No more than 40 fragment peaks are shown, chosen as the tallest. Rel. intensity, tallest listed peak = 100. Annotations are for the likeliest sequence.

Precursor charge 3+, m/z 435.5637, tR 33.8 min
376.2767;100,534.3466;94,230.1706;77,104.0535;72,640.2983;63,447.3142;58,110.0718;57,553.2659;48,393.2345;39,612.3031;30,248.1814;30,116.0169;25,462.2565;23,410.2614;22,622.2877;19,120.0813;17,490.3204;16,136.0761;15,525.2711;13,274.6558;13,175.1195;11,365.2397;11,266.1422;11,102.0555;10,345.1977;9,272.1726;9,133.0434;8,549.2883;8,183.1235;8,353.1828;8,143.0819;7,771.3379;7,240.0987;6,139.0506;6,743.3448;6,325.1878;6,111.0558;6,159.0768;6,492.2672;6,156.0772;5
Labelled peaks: 376.28 (y1); 447.31 (y2); 534.35 (y3); 393.23 (b1); 553.27 (b2); 640.30 (b3); 771.34 (b4); 622.29 (b3-H2O); 365.24 (a1); 525.27 (a2); 612.30 (a3); 743.34 (a4); 159.08 (internal-SA); 104.05 (imm(M)); 133.04 (imm(C(cam))); 136.08 (imm(Y)); 230.17 (intact tag)
First choice: [TMT6plex]-YC[Carbamidomethyl]SMSAK[TMT6plex]
Confidence: very high
Also possible: none
Mods: a TMT 6/10/11-plex tag on the N-terminus, carbamidomethylation on C2 and a TMT 6/10/11-plex tag on K7
Chemical formula: C50[13C]8H95N11[15N]2O16S2
Calculated mass: 1303.6670 Da
Precursor mass error: +1.7 ppm
Intensity explained: 68%
Bond coverage: 6 of 6
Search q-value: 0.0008
Protein match: Protein S100 (s100a10b, I3JGI1)
Residues: 88-94
Taxon: Oreochromis niloticus
Measured neutral mass: 1303.669 Da

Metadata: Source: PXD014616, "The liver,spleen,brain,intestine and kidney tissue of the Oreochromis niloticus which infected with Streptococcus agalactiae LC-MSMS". The specimen is from Oreochromis niloticus niloticus. The sample: fraction: 5. Protease for the digest: trypsin. How were the spectra acquired? On Q Exactive, using HCD.